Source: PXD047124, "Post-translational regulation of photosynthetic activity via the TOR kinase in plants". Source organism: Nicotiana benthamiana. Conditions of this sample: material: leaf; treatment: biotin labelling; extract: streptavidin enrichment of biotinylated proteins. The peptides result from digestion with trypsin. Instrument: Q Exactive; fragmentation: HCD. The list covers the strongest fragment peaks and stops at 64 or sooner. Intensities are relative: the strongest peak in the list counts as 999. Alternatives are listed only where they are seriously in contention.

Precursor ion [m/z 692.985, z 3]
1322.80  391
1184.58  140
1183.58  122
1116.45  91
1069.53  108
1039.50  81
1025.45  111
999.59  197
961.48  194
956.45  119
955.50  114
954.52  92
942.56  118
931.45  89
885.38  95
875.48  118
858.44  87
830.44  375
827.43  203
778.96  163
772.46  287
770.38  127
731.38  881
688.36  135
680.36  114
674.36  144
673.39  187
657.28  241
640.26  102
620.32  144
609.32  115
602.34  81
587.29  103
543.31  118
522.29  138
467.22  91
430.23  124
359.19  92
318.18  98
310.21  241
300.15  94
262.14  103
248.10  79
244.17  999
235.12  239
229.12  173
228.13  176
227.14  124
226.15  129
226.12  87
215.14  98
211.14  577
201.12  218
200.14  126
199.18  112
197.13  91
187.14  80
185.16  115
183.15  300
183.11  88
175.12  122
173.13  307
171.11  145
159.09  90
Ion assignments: 201.12 [a2], 226.15 [y2-18], 227.14 [y2-17], 229.12 [b2], 244.17 [y2], 300.15 [internal DAI], 359.19 [y3], 430.23 [y4], 543.31 [y5], 640.26 [b6-17], 657.28 [b6], 674.36 [y6], 731.38 [y7], 770.38 [b7], 830.44 [y8], 885.38 [b8], 956.45 [b9], 961.48 [y9], 1116.45 [b10]
Candidate: VENQDAIDAC[+57.0215]MVGMLADPK [0.99]
Formula: C85H141N23O31S3; Backbone bonds with an ion: 13 of 18; Neutral mass: 2075.933 Da